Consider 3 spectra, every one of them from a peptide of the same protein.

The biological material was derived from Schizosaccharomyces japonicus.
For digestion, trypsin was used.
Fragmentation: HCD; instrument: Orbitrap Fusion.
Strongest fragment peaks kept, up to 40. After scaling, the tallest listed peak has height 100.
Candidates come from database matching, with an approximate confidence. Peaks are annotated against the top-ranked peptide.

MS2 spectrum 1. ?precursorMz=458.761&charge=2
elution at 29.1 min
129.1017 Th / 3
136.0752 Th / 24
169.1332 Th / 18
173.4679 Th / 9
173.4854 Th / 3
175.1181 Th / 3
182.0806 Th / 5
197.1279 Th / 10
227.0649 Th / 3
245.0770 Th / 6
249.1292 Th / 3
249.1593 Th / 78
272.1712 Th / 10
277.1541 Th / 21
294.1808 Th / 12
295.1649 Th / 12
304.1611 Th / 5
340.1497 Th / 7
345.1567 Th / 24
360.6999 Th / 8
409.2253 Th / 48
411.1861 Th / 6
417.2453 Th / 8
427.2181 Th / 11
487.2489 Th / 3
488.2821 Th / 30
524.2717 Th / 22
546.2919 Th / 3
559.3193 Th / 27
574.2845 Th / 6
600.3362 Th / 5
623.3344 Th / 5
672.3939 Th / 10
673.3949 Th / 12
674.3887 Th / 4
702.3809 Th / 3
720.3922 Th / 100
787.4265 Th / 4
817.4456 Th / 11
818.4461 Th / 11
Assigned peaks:
* 720.3922 = y6
* 409.2253 = y7++
* 524.2717 = y4
* 277.1541 = y2-NH3
* 169.1332 = a2
* 294.1808 = b3
* 818.4461 = y7 13C
* 817.4456 = y7
* 427.2181 = int PVTE
* 197.1279 = b2
* 360.6999 = y6++
* 574.2845 = int PVTEF
* 623.3344 = b6
* 129.1017 = y1-H2O
* 702.3809 = y6-H2O
Best candidate: VPPVTEFK
How sure: 0.99
Other contenders: n/a

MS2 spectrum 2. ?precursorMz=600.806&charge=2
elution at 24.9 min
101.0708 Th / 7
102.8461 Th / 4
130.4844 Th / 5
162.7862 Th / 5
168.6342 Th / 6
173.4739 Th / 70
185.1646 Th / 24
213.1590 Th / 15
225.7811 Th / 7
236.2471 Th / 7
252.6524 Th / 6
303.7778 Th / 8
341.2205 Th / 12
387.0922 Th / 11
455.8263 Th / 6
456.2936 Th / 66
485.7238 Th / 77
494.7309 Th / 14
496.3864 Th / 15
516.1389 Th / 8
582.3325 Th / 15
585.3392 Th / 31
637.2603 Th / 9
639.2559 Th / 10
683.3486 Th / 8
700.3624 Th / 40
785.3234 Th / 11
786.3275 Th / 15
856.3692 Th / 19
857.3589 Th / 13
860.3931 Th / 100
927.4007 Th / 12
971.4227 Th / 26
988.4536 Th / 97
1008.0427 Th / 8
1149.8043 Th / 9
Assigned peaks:
* 860.3931 = y7
* 988.4536 = y8
* 485.7238 = y8-H2O++
* 456.2936 = y4
* 700.3624 = y6
* 585.3392 = y5
* 971.4227 = y8-NH3
* 185.1646 = a2
* 213.1590 = b2
* 494.7309 = y8++
* 341.2205 = b3
* 101.0708 = imm. Q
Best candidate: VIQC(cam)DEPALR
How sure: 0.99
Other contenders: n/a

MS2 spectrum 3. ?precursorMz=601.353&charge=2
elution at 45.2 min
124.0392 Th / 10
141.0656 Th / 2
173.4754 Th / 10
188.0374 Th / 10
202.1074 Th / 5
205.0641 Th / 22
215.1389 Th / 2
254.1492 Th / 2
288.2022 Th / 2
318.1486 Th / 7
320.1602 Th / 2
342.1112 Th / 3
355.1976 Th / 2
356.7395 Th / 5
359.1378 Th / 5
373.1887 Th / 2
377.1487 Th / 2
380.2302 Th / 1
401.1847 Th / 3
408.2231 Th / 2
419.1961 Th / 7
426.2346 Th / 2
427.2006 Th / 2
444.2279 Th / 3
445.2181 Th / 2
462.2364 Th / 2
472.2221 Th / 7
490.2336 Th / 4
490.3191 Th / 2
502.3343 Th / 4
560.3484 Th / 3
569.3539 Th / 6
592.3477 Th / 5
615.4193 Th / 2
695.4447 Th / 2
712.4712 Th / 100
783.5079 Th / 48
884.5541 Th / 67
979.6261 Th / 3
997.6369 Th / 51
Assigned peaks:
* 712.4712 = y6
* 884.5541 = y8
* 997.6369 = y9
* 783.5079 = y7
* 205.0641 = b2
* 318.1486 = b3
* 419.1961 = b4
* 472.2221 = b5-H2O
* 569.3539 = parent-CH4SO++
* 356.7395 = y6++
* 592.3477 = parent-H2O++
* 490.2336 = b5
* 502.3343 = y4
* 401.1847 = b4-H2O
* 979.6261 = y9-H2O
* 426.2346 = b5-CH4SO
* 615.4193 = y5
* 288.2022 = y2
* 490.3191 = y9-H2O++
* 215.1389 = int LT
* 695.4447 = y6-NH3
* 141.0656 = b2-CH4SO
* 462.2364 = a5
* 254.1492 = b3-CH4SO
* 355.1976 = b4-CH4SO
Best candidate: GM(ox)LTAPITILR
How sure: 0.99
Other contenders: n/a

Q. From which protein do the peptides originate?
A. 5-methyltetrahydropteroyltriglutamate--homocysteine S-methyltransferase (met26, B6K226).

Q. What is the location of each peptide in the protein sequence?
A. GMLTAPITILR (607-617), VIQCDEPALR (652-661), VPPVTEFK (753-760).

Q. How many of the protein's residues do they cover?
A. 4% coverage, from 29 of 810 residues.